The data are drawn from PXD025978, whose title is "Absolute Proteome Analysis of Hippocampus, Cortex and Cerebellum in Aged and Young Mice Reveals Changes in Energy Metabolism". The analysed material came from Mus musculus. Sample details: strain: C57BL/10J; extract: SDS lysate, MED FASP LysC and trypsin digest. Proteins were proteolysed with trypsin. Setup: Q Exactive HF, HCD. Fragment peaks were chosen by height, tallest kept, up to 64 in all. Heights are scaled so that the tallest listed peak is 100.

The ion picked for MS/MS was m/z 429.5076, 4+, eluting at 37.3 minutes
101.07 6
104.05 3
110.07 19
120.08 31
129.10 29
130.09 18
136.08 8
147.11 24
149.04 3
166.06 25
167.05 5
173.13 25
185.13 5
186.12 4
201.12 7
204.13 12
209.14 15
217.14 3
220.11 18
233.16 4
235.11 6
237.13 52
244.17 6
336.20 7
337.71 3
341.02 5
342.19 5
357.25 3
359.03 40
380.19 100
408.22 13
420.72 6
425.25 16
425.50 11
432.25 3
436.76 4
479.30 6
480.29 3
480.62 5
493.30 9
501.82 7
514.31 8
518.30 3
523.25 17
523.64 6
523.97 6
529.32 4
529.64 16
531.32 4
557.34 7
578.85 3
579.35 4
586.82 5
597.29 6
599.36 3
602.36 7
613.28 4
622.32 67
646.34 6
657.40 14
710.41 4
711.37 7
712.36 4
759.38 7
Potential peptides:
1) FLTRRPTLQAVREK (99%)
Elemental formula: C76H131N25O20; Monoisotopic mass: 1714.0002 Da; Error: +0.6 ppm; Intensity explained: 27%; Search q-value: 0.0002; Taxon: Mus musculus
Assignments: y1 at 147.11, y3 at 432.25, y4 at 531.32, y5 at 602.36, y10(2+) at 599.36, b4 at 518.30, b5(2+) at 337.71, b7(2+) at 436.76, b8(2+) at 493.30, b9(2+) at 557.34, b12(3+) at 480.62, b13(3+) at 523.64, y1-H2O at 129.10, y1-NH3 at 130.09, y4-NH3 at 514.31, b5-NH3 at 657.40, a2 at 233.16, prec-NH3(4+) at 425.25, Q immonium at 101.07, F immonium at 120.08, prec-NH3(4+) M+1 at 425.50